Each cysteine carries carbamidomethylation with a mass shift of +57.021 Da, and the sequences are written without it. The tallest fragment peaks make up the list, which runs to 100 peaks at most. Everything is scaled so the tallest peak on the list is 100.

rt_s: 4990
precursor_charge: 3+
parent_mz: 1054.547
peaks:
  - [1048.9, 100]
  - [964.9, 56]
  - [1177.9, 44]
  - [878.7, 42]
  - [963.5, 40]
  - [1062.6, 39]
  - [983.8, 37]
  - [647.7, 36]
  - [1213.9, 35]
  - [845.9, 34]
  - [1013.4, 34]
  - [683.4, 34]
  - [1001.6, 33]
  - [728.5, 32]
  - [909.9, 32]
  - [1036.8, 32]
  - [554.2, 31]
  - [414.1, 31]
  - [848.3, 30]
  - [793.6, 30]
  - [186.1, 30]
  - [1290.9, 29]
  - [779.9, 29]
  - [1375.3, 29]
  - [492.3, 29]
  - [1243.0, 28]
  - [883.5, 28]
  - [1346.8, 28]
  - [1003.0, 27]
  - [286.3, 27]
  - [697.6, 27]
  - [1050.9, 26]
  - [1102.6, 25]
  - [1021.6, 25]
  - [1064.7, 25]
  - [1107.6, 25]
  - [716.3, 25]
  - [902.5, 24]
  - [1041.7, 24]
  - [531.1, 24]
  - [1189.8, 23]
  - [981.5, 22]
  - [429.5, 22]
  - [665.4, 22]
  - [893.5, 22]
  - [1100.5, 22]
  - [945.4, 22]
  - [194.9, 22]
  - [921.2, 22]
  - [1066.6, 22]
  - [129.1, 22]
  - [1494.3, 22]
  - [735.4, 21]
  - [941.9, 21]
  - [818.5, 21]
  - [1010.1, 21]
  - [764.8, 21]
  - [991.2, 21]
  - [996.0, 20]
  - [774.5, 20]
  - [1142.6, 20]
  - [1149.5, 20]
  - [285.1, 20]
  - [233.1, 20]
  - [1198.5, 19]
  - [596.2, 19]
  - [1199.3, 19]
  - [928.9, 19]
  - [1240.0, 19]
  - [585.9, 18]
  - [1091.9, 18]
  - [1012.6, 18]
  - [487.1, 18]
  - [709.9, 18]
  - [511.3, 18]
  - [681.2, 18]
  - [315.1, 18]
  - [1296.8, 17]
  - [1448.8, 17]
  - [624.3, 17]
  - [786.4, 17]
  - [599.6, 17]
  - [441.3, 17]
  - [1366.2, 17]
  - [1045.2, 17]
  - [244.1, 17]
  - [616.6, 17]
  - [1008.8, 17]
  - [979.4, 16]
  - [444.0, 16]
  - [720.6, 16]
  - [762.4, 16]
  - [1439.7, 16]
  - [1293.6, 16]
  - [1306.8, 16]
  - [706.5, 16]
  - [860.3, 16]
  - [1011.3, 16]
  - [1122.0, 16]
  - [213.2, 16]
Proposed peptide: VGKEGVITVEEAKTAETELDVVEGLQFDR - secure, 99%
Mods: none; Calculated mass: 3160.6140 Da; Share of listed intensity explained: 26%; Backbone bonds with an ion: 12 of 28; Source protein: Chaperonin GroEL (groL, A0AAX3WAC8); Neutral mass: 3160.619 Da
Assigned peaks: y(6) (735.4); y(8) (963.5); y(9) (1062.6); y(21)++ (1189.8); y(21)+++ (793.6); y(23)++ (1296.8); y(26)++ (1439.7); b(3) (285.1); b(4) (414.1); b(7) (683.4); b(9) (883.5); b(10) (1012.6); b(20)++ (1050.9); b(21)++ (1100.5); b(22)++ (1149.5); b(23)++ (1213.9); b(24)++ (1243.0); b(7)-H2O (665.4); b(20)-H2O++ (1041.7); a(2) (129.1); b(28)++ or y(27)-H2O++ (1494.3); parent-H2O+++ (1048.9)

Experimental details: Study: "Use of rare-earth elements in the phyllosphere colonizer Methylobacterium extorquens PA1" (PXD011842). The biological source of the sample is Methylorubrum extorquens PA1. Experimental condition: strain: PA1; material: bacterial cells; setting: in planta (Arabidopsis thaliana phyllosphere). Protein digestion was performed with trypsin. Mass spectrometer: Orbitrap Fusion. Fragmentation method: HCD. Fragment tolerance: 0.5 m/z.